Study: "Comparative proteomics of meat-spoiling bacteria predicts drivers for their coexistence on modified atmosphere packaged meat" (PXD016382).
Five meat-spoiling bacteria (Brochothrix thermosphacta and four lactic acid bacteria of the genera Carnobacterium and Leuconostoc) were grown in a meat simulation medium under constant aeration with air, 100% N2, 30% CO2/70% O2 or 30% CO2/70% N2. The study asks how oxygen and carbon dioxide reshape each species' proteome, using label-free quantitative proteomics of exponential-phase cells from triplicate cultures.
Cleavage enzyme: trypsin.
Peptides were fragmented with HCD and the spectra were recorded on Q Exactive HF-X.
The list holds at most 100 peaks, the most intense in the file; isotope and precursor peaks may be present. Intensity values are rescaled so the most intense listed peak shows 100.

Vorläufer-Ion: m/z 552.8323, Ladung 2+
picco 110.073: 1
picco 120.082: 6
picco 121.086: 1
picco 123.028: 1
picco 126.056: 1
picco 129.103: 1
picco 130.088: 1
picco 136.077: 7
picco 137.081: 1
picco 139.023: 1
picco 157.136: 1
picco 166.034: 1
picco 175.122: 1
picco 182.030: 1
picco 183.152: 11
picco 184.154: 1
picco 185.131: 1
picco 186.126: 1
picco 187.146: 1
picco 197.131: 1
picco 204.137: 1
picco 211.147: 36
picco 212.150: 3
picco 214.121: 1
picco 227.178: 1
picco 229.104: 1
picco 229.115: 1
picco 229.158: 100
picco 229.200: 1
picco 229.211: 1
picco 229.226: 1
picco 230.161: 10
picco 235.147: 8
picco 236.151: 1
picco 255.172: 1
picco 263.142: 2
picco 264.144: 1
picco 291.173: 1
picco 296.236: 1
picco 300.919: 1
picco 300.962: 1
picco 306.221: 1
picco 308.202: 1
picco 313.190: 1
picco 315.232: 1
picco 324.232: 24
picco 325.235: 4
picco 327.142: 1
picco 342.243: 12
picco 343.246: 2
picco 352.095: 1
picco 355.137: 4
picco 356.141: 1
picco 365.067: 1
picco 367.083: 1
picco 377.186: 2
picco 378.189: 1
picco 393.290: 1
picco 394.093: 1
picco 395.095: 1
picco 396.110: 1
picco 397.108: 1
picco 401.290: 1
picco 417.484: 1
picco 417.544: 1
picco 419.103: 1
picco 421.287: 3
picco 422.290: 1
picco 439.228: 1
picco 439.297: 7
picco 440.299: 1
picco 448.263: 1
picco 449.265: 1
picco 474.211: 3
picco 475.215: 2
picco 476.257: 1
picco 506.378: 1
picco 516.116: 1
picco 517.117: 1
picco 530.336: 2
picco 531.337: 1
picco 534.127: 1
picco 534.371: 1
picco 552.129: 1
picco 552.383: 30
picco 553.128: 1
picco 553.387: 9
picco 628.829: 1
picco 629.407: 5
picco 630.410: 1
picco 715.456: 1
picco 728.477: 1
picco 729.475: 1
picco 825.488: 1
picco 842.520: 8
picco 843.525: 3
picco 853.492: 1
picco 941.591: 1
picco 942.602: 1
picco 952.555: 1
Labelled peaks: 235.15 [a2], 842.52 [y7], 136.08 [immonium Y], 629.41 [y5], 843.53 [y7 M+1], 377.19 [b3], 263.14 [b2], 530.34 [y4], 728.48 [y6], 630.41 [y5 M+1], 448.26 [a4], 941.59 [y8], 825.49 [y7-NH3], 401.29 [y3], 175.12 [y1], 236.15 [a2 M+1], 729.48 [y6 M+1], 449.27 [a4 M+1], 476.26 [b4], 137.08 [immonium Y M+1], 942.60 [y8 M+1], 531.34 [y4 M+1], 378.19 [b3 M+1], 264.14 [b2 M+1]
Assignment: YVNVVELLR (very likely, 90%)
Molecular formula: C51H85N13O14
Precursor error: +14.6 ppm
Share of listed intensity explained: 14%
Cleavages seen: 7 of 8
Observed mass: 1103.650 Da
Order taken from the database: none